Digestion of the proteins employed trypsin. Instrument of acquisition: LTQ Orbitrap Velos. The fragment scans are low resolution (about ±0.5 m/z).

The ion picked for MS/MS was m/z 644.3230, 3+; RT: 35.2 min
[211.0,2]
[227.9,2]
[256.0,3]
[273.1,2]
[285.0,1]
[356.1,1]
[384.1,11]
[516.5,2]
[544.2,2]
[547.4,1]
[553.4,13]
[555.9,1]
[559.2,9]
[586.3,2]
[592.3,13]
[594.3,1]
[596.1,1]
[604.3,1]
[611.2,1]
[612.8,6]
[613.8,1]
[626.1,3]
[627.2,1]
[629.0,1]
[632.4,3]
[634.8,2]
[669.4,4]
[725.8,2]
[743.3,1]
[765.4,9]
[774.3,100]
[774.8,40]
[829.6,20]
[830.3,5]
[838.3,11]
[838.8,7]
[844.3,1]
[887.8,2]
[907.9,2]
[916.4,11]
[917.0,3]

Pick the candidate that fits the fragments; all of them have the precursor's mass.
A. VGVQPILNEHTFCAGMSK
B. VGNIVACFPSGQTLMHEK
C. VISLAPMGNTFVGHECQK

It's A: VGVQPILNEHTFCAGMSK. The b and y ion matches total 15 for A, 6 for B and 1 for C.

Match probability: 99%
Ion assignments:
- 774.3: y14^2
- 829.6: y15-18^2
- 553.4: y15-18^3
- 592.3: y16^3
- 838.3: y15^2
- 916.4: y17^2
- 384.1: b4
- 765.4: y14-18^2
- 612.8: y11^2
- 669.4: y12^2
- 256.0: b3
- 887.8: y16^2